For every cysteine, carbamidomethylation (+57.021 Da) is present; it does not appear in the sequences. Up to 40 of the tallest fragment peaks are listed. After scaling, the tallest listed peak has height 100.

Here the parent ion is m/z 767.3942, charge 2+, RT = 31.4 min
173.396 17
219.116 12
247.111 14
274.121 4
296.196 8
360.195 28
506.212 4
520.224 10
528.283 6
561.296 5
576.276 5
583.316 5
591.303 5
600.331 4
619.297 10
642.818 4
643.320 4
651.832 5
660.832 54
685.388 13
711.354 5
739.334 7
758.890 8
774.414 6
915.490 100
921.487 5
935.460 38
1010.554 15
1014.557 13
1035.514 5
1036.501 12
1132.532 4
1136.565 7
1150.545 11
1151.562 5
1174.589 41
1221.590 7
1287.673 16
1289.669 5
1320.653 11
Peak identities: 561.296 y5, 915.490 y9, 1014.557 y10 +V, 1174.589 y11 +C, 1287.673 y12 +I, 247.111 b2 +M(+15.99)V, 360.195 b3 +I, 520.224 b4 +C, 619.297 b5 +V, 296.196 b3-64, 219.116 a2, 591.303 a5, 274.121 int(IC)
Sequences that fit:
- M(+15.99)VICVPSGITGVER, 90%
Mods: oxidation on M1
Monoisotopic mass: 1532.7691 Da
Error: +3.1 ppm
Share of listed intensity explained: 50%
Backbone bonds with an ion: 5 of 13
Taxon: Ferrimicrobium acidiphilum

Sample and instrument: Origin (species): Ferrimicrobium acidiphilum DSM 19497. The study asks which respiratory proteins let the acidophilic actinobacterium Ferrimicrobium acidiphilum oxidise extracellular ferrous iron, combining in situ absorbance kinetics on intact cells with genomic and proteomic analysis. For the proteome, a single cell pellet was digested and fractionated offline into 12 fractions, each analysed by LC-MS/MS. Sample conditions: run type: fraction series; strain: DSM 19497; material: cells; fraction: basic reverse phase fraction 10. Enzyme: trypsin. Note that the data were acquired on Orbitrap Fusion with HCD fragmentation.